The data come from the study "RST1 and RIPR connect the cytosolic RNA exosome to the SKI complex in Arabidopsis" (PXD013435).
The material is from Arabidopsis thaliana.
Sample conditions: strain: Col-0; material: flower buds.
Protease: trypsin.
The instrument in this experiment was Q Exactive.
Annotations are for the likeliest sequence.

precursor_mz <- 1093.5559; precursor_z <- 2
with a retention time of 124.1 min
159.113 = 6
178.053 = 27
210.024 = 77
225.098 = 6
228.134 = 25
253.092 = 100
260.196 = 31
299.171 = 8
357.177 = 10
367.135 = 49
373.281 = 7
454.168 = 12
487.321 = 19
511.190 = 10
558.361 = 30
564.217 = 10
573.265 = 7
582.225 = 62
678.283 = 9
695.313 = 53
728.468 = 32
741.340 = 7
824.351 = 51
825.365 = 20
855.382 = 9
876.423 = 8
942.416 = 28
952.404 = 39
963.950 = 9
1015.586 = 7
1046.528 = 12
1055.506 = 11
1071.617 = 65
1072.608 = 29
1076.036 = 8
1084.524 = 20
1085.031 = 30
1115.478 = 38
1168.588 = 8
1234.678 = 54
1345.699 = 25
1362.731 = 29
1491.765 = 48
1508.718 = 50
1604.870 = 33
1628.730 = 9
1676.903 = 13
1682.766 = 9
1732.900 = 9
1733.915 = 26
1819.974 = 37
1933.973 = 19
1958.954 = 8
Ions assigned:
ion	m/z
y2	260.196
y3	373.281
y4	487.321
y5	558.361
y7	728.468
y11	1071.617
y12	1234.678
y13	1362.731
y14	1491.765
y15	1604.870
y17	1732.900
y18	1819.974
y19	1933.973
b2	253.092
b3	367.135
b4	454.168
b5	511.190
b6	582.225
b7	695.313
b8	824.351
b9	952.404
b10	1115.478
b16	1628.730
b19 2+	963.950
y13-NH3	1345.699
b6-H2O	564.217
b7-NH3	678.283
b17-NH3	1682.766
a2	225.098
prec-H2O 2+	1084.524
prec-NH3 2+	1085.031
internal NL	228.134
internal QGL	299.171
Ranking:
1. DHNSGALEQYGGTQGLANLLK (good)
Modified residues: none
Neutral mass: 2185.097 Da